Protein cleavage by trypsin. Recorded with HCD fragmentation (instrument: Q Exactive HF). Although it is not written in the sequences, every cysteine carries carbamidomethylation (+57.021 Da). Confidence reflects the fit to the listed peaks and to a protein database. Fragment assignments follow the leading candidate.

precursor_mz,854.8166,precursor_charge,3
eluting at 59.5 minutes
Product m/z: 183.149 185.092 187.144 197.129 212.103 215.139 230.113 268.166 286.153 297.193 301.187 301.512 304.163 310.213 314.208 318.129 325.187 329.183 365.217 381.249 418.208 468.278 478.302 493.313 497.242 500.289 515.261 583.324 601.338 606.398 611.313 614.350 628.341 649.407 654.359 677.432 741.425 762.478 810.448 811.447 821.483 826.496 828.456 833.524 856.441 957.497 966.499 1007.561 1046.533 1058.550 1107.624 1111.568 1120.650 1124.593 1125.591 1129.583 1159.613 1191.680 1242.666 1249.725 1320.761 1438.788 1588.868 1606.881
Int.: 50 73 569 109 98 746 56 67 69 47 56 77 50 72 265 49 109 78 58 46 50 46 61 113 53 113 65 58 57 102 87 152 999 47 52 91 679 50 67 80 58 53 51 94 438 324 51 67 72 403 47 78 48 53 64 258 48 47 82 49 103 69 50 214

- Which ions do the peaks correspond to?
  304.163 y2
418.208 y3
628.341 y5
741.425 y6
856.441 y7
957.497 y8
1058.550 y9
1129.583 y10
1242.666 y11
1438.788 y13
1606.881 y15
215.139 b2
314.208 b3
500.289 b4
601.338 b5
828.456 b8
1320.761 b13
286.153 y2-H2O
611.313 y5-NH3
1111.568 y10-H2O
1588.868 y15-H2O
197.129 b2-H2O
583.324 b5-H2O
654.359 b6-H2O
810.448 b8-H2O
1107.624 b11-NH3
1007.561 b20-H2O 2+
187.144 a2
212.103 internal-TAG-H2O
230.113 internal-TAG
268.166 internal-APV
297.193 internal-KPA
310.213 internal-PVL
318.129 internal-TTD
325.187 internal-PLN
329.183 internal-TAGV
365.217 internal-PAPV
381.249 internal-APVL
478.302 internal-PAPVL

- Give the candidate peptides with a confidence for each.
  TLVWTAGVKPAPVLATTDLPLNER, probability 0.99

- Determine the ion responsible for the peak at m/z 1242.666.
  What appears at m/z 1242.666 is y11, namely the last 11 residues (LATTDLPLNER), charge 1+.

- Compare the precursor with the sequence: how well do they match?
  m/z (calc) = 854.8145; error = +2.4 ppm.

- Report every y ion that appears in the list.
  y2, y3, y5, y6, y7, y8, y9, y10, y11, y13 and y15.